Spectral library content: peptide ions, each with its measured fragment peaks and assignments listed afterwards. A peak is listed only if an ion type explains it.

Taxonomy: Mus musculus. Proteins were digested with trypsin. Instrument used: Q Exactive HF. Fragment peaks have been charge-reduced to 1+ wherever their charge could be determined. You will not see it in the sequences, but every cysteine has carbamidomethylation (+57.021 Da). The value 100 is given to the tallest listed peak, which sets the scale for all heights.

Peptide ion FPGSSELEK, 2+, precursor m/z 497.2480
	(70.065, 100%) (imm. P)
	(84.081, 14%) (imm. K-NH3)
	(86.096, 15%) (imm. L/I)
	(102.055, 5%) (imm. E)
	(120.080, 65%) (imm. F)
	(127.086, 6%) (internal PG-CO)
	(129.102, 19%) (y1-H2O)
	(130.086, 12%) (y1-NH3)
	(147.112, 20%) (y1)
	(155.081, 16%) (internal PG)
	(217.133, 15%) (a2)
	(242.112, 4%) (internal PGS)
	(245.128, 7%) (b2)
	(258.144, 8%) (y2-H2O)
	(276.153, 5%) (y2)
	(389.237, 6%) (y3)
	(414.709, 9%) (y8-H2O++)
	(692.341, 6%) (y6)
	(749.365, 26%) (y7)
	(846.415, 81%) (y8)
P(correct): 99%

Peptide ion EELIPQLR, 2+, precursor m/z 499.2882
	(70.065, 58%) (imm. P)
	(84.044, 7%) (imm. E-H2O)
	(86.096, 100%) (imm. L/I)
	(102.055, 7%) (a1)
	(175.118, 9%) (y1)
	(226.118, 6%) (internal PQ)
	(231.096, 7%) (a2)
	(241.081, 7%) (b2-H2O)
	(259.092, 14%) (b2)
	(354.167, 5%) (b3-H2O)
	(513.312, 54%) (y4)
	(626.393, 6%) (y5)
P(correct): 98%

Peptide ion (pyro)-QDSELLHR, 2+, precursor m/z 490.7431
	(84.044, 19%) (a1)
	(86.096, 54%) (imm. L/I)
	(102.054, 47%) (imm. E)
	(110.071, 31%) (imm. H)
	(112.086, 10%) (imm. R-NH3)
	(175.118, 100%) (y1)
	(189.086, 13%) (internal SE-CO)
	(199.071, 42%) (a2)
	(217.080, 41%) (internal SE)
	(227.064, 13%) (b2)
	(269.675, 9%) (y4++)
	(286.102, 8%) (a3)
	(294.166, 12%) (y2-H2O)
	(296.088, 13%) (b3-H2O)
	(312.176, 94%) (y2)
	(314.096, 18%) (b3)
	(325.191, 13%) (y5-H2O++)
	(377.711, 8%) (y6++)
	(425.131, 48%) (b4-H2O)
	(425.260, 100%) (y3)
	(443.138, 26%) (b4)
	(538.343, 65%) (y4)
P(correct): 99%

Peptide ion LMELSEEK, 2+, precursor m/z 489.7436
	(84.044, 8%) (imm. E-H2O)
	(86.096, 100%) (imm. L/I)
	(102.055, 10%) (imm. E)
	(129.102, 10%) (y1-H2O)
	(147.113, 10%) (y1)
	(217.136, 48%) (a2)
	(245.132, 10%) (b2)
	(258.144, 11%) (y2-H2O)
	(276.155, 9%) (y2)
	(492.228, 12%) (y4)
	(605.316, 8%) (y5)
	(734.354, 12%) (y6)
P(correct): 99%